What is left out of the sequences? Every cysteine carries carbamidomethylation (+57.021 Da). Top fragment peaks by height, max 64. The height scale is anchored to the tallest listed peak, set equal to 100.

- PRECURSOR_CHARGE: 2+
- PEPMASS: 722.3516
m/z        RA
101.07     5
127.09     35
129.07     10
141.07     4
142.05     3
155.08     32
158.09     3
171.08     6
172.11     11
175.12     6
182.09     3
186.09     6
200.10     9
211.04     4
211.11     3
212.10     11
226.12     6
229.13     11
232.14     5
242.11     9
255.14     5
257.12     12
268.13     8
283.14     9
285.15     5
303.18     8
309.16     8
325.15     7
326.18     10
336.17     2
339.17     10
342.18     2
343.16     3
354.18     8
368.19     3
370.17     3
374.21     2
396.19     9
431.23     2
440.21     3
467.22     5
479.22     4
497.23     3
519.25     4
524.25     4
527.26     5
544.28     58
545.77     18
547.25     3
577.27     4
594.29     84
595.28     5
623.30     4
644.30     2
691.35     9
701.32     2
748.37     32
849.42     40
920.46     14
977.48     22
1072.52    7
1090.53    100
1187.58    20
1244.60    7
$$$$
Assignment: GAAGPP(+15.99)GATGFP(+15.99)GAAGR, probability 99%
Mods: oxidation on P6 and oxidation on P12
Molecular formula: C61H94N20O21
Mass error: -1.1 ppm
Share of listed intensity explained: 89%
Backbone bonds with an ion: 15 of 16
Protein: Collagen alpha-1(I) chain (Col1a1, P11087)
Species: Mus musculus
Neutral mass: 1442.689 Da
Order not shown by the fragments: G1-A2
Peak labels: 175.12 y1+; 232.14 y2+; 303.18 y3+; 374.21 y4+; 431.23 y5+; 544.28 y6+; 691.35 y7+; 748.37 y8+; 849.42 y9+; 920.46 y10+; 977.48 y11+; 1090.53 y12+; 545.77 y12++; 1187.58 y13+; 594.29 y13++; 1244.60 y14+; 129.07 b2+; 200.10 b3+; 257.12 b4+; 354.18 b5+; 467.22 b6+; 524.25 b7+; 595.28 b8+; 158.09 y1-NH3+; 527.26 y6-NH3+; 1072.52 y12-H2O+; 182.09 b3-H2O+; 336.17 b5-H2O+; 577.27 b8-H2O+; 101.07 a2+; 172.11 a3+; 229.13 a4+; 326.18 a5+; 127.09 internal GP-CO; 155.08 internal GP; 171.08 internal P(+15.99)G; 211.11 internal PP(+15.99); 226.12 internal AGP; 242.11 internal P(+15.99)GA; 268.13 internal GPP(+15.99); 325.15 internal GPP(+15.99)G; 339.17 internal AGPP(+15.99); 343.16 internal P(+15.99)GAT; 370.17 internal P(+15.99)GAAG; 440.21 internal PP(+15.99)GAT; 497.23 internal PP(+15.99)GATG; 547.25 internal P(+15.99)GATGF

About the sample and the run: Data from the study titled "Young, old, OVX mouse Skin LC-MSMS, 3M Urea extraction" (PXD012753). The sample was prepared from Mus musculus. The sample: material: ventral skin; extract: urea extraction. Source instrument: Q Exactive.